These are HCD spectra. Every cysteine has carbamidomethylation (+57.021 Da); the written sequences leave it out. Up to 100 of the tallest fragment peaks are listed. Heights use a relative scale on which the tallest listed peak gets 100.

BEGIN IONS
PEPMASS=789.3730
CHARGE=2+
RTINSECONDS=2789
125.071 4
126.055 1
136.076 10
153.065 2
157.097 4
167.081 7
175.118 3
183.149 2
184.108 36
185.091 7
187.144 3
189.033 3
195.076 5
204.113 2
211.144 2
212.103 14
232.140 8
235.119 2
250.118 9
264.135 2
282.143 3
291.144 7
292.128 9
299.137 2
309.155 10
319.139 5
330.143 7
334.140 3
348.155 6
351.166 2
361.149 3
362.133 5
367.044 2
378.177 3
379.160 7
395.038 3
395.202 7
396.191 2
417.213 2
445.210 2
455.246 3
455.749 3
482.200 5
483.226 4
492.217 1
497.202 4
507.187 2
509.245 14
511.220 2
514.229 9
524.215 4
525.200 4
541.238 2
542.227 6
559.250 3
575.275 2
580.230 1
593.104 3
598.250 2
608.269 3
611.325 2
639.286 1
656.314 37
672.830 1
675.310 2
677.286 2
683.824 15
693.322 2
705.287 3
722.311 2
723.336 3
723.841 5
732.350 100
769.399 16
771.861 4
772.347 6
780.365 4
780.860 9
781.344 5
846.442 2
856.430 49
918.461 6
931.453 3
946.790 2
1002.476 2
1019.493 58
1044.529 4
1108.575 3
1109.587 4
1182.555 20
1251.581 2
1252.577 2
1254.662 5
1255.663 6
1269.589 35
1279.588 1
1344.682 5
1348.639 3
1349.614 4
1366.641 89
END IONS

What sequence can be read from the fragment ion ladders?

Precursor (2+) at m/z 789.3730: neutral mass 1576.731 Da.

y series from the C-terminal end, starting value H2O + H+ (19.018):
y1 175.118: +156.100 = R
y2 232.140: +57.022 = G
y3 395.202: +163.062 = Y
y4 509.245: +114.043 = N
y5 656.314: +147.069 = F
y6 769.399: +113.085 = L/I
y7 856.430: +87.031 = S
y8 1019.493: +163.063 = Y
y9 1182.555: +163.062 = Y
y10 1269.589: +87.034 = S
y11 1366.641: +97.052 = P
Interval from the last y ion to the full peptide (MH+): 211.10 = a gap that fits N + P (order open)

The b ladder begins at 1.007 (a proton) and is read from the N-terminus:
b2 212.103: +211.096 = a gap that fits N + P (order open)
b3 309.155: +97.052 = P
b4 396.191: +87.036 = S
b5 559.250: +163.059 = Y
b6 722.311: +163.061 = Y

Putting the steps together: <211.096>PSYYSLFNYGR. This is not a full sequence. L stands for leucine or isoleucine, which have the same mass.

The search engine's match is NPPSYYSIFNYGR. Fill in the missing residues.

Gap 211.096 -> NP (211.096)
Its calculated mass is 1576.731 Da, and the precursor gives 1576.731.

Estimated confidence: 0.99
Annotation: 175.118 -> y(1); 232.140 -> y(2); 395.202 -> y(3); 509.245 -> y(4); 656.314 -> y(5); 769.399 -> y(6); 856.430 -> y(7); 1019.493 -> y(8); 1182.555 -> y(9); 1269.589 -> y(10); 1366.641 -> y(11); 683.824 -> y(11)++; 732.350 -> y(12)++; 212.103 -> b(2); 309.155 -> b(3); 396.191 -> b(4); 559.250 -> b(5); 722.311 -> b(6); 492.217 -> y(4)-NH3; 639.286 -> y(5)-NH3; 1251.581 -> y(10)-H2O; 1348.639 -> y(11)-H2O; 1349.614 -> y(11)-NH3; 675.310 -> y(11)-NH3++; 723.841 -> y(12)-NH3++; 195.076 -> b(2)-NH3; 291.144 -> b(3)-H2O; 292.128 -> b(3)-NH3; 378.177 -> b(4)-H2O; 379.160 -> b(4)-NH3; 541.238 -> b(5)-H2O; 542.227 -> b(5)-NH3; 705.287 -> b(6)-NH3; 184.108 -> a(2); 780.365 -> precursor-H2O++; 780.860 -> precursor-NH3++; 157.097 -> int(PS-CO); 167.081 -> int(PS-H2O); 185.091 -> int(PS); 264.135 -> int(PPS-H2O); 282.143 -> int(PPS); 330.143 -> int(PSY-H2O); 348.155 -> int(PSY); 445.210 -> int(PPSY); 482.200 -> int(FNYG); 511.220 -> int(PSYY); 598.250 -> int(PSYYS); 608.269 -> int(PPSYY); 136.076 -> Y immonium; 1252.577 -> y(10)-H2O M+1